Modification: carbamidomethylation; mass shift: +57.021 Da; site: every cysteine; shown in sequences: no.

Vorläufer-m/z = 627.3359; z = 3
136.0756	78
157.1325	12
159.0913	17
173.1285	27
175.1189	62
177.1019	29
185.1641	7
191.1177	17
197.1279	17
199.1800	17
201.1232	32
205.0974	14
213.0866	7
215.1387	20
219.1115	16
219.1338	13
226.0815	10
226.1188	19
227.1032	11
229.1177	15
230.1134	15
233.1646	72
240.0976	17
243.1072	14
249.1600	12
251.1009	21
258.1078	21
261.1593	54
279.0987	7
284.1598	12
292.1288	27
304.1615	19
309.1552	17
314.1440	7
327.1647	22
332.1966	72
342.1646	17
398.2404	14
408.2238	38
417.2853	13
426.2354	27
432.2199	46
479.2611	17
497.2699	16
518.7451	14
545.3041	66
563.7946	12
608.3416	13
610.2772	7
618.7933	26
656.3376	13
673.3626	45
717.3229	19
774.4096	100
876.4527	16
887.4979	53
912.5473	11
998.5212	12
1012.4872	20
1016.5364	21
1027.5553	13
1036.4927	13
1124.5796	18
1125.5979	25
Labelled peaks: 175.1189 y1 +R, 304.1615 y2 +E, 432.2199 y3 +Q, 545.3041 y4 +L, 673.3626 y5 +Q, 774.4096 y6 +T, 887.4979 y7 +L, 1016.5364 y8 +E, 261.1593 b2 +IF, 332.1966 b3 +A, 608.3416 b5 +LY, 656.3376 y5-17, 998.5212 y8-18, 563.7946 y9-18^2, 233.1646 a2, 191.1177 internal FA-28, 197.1279 internal LT-18, 215.1387 internal LT, 219.1115 internal FA, 230.1134 internal TQ, 240.0976 internal QE-18, 258.1078 internal QE, 292.1288 internal YQ, 136.0756 immonium Y
Best match: IFALYQQELTQLQER
Estimated probability: 0.99
Close rivals: none close
Modified residues: none; Elemental formula: C85H134N22O26; Mass error: +1.0 ppm; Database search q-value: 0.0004

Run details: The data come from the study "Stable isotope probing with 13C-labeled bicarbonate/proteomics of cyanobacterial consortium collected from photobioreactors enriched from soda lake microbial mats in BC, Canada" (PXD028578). The sample under study is from Phormidium sp. OSCR. Stable isotope probing with 13C-bicarbonate combined with metaproteomics was used to follow carbon transfer from the cyanobacterium Candidatus Phormidium alkaliphilum to heterotrophic members of an alkaliphilic soda-lake consortium. Cultures from a stirred photobioreactor received 2% 13C bicarbonate under a 16:8 h light:dark cycle. Samples were taken initially and at the end of each day and night over two days. Experimental condition: material: cell pellet; treatment: 13C-bicarbonate (2% 13C); setting: stirred photobioreactor, 16:8 h light:dark. For digestion, trypsin was used. Acquisition: HCD on Q Exactive.